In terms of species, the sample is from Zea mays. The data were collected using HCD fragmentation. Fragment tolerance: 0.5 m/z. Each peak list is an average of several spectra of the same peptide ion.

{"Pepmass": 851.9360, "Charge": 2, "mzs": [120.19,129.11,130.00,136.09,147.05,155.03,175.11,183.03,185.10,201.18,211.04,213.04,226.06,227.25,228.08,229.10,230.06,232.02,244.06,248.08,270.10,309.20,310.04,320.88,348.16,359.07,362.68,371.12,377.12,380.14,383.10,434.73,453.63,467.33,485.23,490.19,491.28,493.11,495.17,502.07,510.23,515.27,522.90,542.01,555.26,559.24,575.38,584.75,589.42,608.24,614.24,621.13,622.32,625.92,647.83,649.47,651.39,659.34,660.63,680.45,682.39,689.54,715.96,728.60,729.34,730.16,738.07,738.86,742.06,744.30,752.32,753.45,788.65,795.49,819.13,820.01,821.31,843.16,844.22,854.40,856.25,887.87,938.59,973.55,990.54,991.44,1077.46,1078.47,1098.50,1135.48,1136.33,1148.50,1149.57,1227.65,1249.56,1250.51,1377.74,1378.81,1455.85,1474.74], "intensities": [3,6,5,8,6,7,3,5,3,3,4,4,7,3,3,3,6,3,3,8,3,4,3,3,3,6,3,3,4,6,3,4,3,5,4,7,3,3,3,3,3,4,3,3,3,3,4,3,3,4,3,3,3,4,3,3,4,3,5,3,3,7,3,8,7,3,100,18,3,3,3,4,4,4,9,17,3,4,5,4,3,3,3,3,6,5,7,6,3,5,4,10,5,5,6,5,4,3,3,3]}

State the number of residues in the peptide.
Residues: 16.

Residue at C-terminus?
K, lysine.

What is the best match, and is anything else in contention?
LDPGATASHTYVLETK (prob. 99%)

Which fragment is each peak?
147.05 y1 +K | 248.08 y2 +T | 377.12 y3 +E | 490.19 y4 +L | 589.42 y5 +V | 752.32 y6 +Y | 990.54 y8 +HT | 1077.46 y9 +S | 1148.50 y10 +A | 1249.56 y11 +T | 1474.74 y14 +PGA | 738.07 y14^2 | 229.10 b2 +LD | 383.10 b4 +PG | 555.26 b6 +AT | 129.11 y1-18 | 230.06 y2-18 | 359.07 y3-18 | 211.04 b2-18 | 608.24 b7-18 | 136.09 Imm-Y | 491.28 y4 iso1 | 1078.47 y9 iso1 | 1149.57 y10 iso1 | 1250.51 y11 iso1

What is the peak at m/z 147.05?
What appears at m/z 147.05 is y1, namely the last residue (K), charge 1+.

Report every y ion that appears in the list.
y1, y2, y3, y4, y5, y6, y8, y9, y10, y11 and y14.

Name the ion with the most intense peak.
At m/z 738.07: y14^2, corresponding to the last 14 residues (PGATASHTYVLETK), charge 2+.